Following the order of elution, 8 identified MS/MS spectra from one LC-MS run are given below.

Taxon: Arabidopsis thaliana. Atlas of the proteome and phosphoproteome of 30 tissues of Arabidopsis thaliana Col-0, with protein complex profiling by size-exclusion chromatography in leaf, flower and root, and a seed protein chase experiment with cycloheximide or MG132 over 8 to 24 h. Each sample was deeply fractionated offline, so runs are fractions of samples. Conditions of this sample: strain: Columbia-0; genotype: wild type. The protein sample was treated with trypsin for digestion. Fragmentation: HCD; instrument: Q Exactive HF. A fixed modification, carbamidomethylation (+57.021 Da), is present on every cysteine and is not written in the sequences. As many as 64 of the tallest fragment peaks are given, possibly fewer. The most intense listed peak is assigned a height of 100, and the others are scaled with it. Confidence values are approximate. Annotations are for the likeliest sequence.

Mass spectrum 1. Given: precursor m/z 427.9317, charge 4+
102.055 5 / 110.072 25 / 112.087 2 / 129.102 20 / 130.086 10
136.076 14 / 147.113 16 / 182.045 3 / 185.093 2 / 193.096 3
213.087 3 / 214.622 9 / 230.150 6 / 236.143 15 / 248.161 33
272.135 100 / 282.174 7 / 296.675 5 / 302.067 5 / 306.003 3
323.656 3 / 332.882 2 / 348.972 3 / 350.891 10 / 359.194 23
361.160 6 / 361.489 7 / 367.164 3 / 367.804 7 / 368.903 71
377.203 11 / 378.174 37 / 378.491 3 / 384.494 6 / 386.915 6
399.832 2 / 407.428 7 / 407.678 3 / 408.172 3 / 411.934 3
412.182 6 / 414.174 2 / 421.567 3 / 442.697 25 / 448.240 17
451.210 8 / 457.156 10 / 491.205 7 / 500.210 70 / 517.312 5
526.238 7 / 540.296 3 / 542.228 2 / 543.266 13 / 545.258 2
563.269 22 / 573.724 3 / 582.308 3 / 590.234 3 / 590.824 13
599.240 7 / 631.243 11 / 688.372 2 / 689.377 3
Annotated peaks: 147.113 [y1] | 248.161 [y2] | 377.203 [y3] | 448.240 [y4] | 563.269 [y5] | 214.622 [b3^2+] | 543.266 [b4] | 272.135 [b4^2+] | 378.174 [b6^2+] | 442.697 [b7^2+] | 500.210 [b8^2+] | 573.724 [b9^2+] | 631.243 [b10^2+] | 129.102 [y1-18] | 130.086 [y1-17] | 230.150 [y2-18] | 359.194 [y3-18] | 545.258 [y5-18] | 526.238 [b4-17] | 491.205 [b8-18^2+] | 411.934 [p-64^4+] | 185.093 [internal DP-28] | 213.087 [internal DP] | 457.156 [internal DPDE] | 102.055 [imm E] | 112.087 [imm R-17] | 412.182 [p-64^4+ iso1]
Ranked matches:
* RRDDPDEDM(+15.99)DAETK, 99%
Modifications: oxidation on M9 | Elemental formula: C65H105N21O31S | Matched intensity: 63% | Cleavages seen: 10 of 13 | Stretches of unproven order: R1-D3, P5-D6

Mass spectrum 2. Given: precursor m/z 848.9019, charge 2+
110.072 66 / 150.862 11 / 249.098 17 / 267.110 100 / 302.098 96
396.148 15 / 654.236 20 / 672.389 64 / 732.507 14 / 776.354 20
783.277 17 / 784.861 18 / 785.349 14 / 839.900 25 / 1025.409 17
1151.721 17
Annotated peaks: 672.389 [y6] | 267.110 [b2] | 396.148 [b3] | 654.236 [b5] | 783.277 [b6] | 1025.409 [b8] | 249.098 [b2-18] | 839.900 [p-18^2+] | 110.072 [imm H]
Ranked matches:
* HEEEEENKPSLLDK, 90%
Modifications: none | Elemental formula: C71H113N19O29 | Matched intensity: 64% | Cleavages seen: 5 of 13 | Stretches of unproven order: H1-E2, N7-K8, P9-K14

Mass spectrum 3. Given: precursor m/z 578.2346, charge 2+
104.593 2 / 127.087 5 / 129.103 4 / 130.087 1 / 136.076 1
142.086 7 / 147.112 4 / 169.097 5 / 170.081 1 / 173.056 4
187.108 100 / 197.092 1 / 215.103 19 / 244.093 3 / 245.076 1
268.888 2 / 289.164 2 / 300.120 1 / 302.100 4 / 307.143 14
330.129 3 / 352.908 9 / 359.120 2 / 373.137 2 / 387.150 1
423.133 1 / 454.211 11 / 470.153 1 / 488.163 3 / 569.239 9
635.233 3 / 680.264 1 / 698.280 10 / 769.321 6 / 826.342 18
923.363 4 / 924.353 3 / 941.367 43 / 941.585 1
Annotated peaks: 147.112 [y1] | 307.143 [y2] | 454.211 [y3] | 569.239 [y4] | 698.280 [y5] | 769.321 [y6] | 826.342 [y7] | 941.367 [y8] | 215.103 [b2] | 330.129 [b3] | 387.150 [b4] | 129.103 [y1-18] | 130.087 [y1-17] | 923.363 [y8-18] | 197.092 [b2-18] | 187.108 [a2] | 173.056 [internal DG] | 244.093 [internal DGA] | 245.076 [internal ED] | 373.137 [internal DGAE] | 423.133 [internal DFC]
Ranked matches:
* DVDGAEDFCK, 99%
Modifications: only the fixed ones | Elemental formula: C47H70N12O20S | Matched intensity: 83% | Cleavages seen: 8 of 9 | Stretches of unproven order: D1-V2

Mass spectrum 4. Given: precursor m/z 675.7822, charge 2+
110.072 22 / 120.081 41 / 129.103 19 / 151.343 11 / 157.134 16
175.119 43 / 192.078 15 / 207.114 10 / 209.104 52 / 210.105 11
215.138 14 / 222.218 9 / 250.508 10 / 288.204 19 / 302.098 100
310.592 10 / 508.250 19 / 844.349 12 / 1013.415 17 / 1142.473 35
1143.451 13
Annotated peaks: 175.119 [y1] | 508.250 [y4] | 1013.415 [y8] | 1142.473 [y9] | 209.104 [b2] | 110.072 [imm H] | 120.081 [imm F]
Ranked matches:
* AHECVMDGFER, 90%
Modifications: only the fixed ones | Elemental formula: C55H83N17O19S2 | Matched intensity: 46% | Cleavages seen: 4 of 10 | Stretches of unproven order: A1-H2, C4-D7, G8-E10

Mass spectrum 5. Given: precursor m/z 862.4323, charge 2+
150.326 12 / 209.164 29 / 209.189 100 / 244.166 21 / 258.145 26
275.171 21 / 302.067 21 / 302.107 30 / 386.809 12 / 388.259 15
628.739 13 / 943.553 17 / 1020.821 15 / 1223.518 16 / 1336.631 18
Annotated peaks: 275.171 [y2] | 388.259 [y3] | 943.553 [y8] | 1223.518 [b11] | 258.145 [y2-17]
Ranked matches:
* ADNEDHVEEIALLQK, 90%
Modifications: none | Elemental formula: C73H118N20O28 | Matched intensity: 26% | Cleavages seen: 4 of 14 | Stretches of unproven order: A1-V7, E8-A11, Q14-K15

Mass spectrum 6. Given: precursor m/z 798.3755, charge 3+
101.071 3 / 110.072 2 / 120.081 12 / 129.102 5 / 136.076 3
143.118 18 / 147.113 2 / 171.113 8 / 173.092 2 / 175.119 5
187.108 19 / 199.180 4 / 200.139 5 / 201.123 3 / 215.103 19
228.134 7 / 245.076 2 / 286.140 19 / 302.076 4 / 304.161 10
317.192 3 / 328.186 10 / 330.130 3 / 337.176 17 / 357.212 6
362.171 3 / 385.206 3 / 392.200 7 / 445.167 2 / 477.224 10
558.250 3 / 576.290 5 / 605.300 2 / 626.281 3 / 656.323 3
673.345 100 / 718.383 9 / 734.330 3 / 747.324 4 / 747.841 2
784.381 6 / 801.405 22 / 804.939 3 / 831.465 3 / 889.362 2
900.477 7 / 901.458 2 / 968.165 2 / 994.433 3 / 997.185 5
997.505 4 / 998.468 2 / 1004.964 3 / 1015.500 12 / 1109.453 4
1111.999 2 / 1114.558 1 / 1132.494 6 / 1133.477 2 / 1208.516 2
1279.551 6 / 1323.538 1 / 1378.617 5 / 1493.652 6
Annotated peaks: 175.119 [y1] | 317.192 [y3] | 477.224 [y4] | 576.290 [y5] | 673.345 [y6] | 337.176 [y6^2+] | 801.405 [y7] | 900.477 [y8] | 1015.500 [y9] | 1114.558 [y10] | 1004.964 [y17^2+] | 1111.999 [y19^2+] | 171.113 [b2] | 286.140 [b3] | 385.206 [b4] | 889.362 [b8] | 1132.494 [b10] | 1279.551 [b11] | 1378.617 [b12] | 1493.652 [b13] | 747.324 [b13^2+] | 656.323 [y6-17] | 784.381 [y7-17] | 998.468 [y9-17] | 143.118 [a2] | 357.212 [a4] | 187.108 [internal DV-28] | 200.139 [internal VQ-28] | 215.103 [internal DV] | 228.134 [internal VQ] | 245.076 [internal DE] | 328.186 [internal IDV] | 330.130 [internal DVD] | 362.171 [internal DFV] | 101.071 [imm Q] | 120.081 [imm F]
Ranked matches:
* GIDVDEMEKDFVDVQPVCAAR, 99%
Modifications: only the fixed ones | Elemental formula: C101H161N27O36S2 | Matched intensity: 79% | Cleavages seen: 14 of 20 | Stretches of unproven order: G1-I2, D5-E8, K9-D10

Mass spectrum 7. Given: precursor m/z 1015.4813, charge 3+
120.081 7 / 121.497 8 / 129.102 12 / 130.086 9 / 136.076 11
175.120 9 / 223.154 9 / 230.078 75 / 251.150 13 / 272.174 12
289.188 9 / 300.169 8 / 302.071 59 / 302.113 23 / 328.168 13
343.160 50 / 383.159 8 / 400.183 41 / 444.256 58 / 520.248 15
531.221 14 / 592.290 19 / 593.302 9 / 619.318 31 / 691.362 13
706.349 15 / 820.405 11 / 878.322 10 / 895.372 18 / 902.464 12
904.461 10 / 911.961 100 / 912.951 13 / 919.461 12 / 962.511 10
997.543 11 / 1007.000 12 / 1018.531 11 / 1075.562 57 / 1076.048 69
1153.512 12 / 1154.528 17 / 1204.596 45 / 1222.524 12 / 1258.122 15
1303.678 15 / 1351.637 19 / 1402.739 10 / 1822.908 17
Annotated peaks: 592.290 [y6] | 691.362 [y7] | 820.405 [y8] | 919.461 [y9] | 1018.531 [y10] | 1204.596 [y12] | 1303.678 [y13] | 1402.739 [y14] | 1822.908 [y18] | 911.961 [y18^2+] | 1075.562 [y21^2+] | 1351.637 [y26^2+] | 230.078 [b2] | 343.160 [b3] | 400.183 [b4] | 531.221 [b5] | 895.372 [b8] | 1222.524 [b11] | 129.102 [y1-18] | 130.086 [y1-17] | 902.464 [y9-17] | 383.159 [b4-17] | 878.322 [b8-17] | 328.168 [internal PMV] | 520.248 [internal PGHEV] | 619.318 [internal PGHEVV] | 136.076 [imm Y]
Ranked matches:
* NDLGMSNYPMVPGHEVVGEVVEVGSDVSK, 98%
Modifications: none | Elemental formula: C130H206N34O46S2 | Matched intensity: 62% | Cleavages seen: 14 of 28 | Species: Arabidopsis thaliana | Stretches of unproven order: N1-D2, S6-Y8, P9-V11, P12-E15, G18-E19, G24-K29

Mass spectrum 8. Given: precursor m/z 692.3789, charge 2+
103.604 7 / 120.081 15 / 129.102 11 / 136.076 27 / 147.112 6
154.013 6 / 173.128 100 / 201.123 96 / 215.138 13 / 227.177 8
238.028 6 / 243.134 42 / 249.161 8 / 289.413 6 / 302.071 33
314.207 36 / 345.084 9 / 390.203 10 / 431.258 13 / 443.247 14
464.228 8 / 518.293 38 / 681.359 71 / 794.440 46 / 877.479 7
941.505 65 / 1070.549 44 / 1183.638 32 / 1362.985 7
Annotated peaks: 147.112 [y1] | 431.258 [y4] | 518.293 [y5] | 681.359 [y6] | 794.440 [y7] | 941.505 [y8] | 1070.549 [y9] | 1183.638 [y10] | 201.123 [b2] | 314.207 [b3] | 443.247 [b4] | 129.102 [y1-18] | 173.128 [a2] | 215.138 [internal LE-28] | 243.134 [internal LE] | 390.203 [internal LEF] | 120.081 [imm F] | 136.076 [imm Y]
Ranked matches:
* SLLEFLYSGNLK, 99%
Modifications: none | Elemental formula: C65H102N14O19 | Matched intensity: 87% | Cleavages seen: 8 of 11 | Stretches of unproven order: S1-L2, G9-L11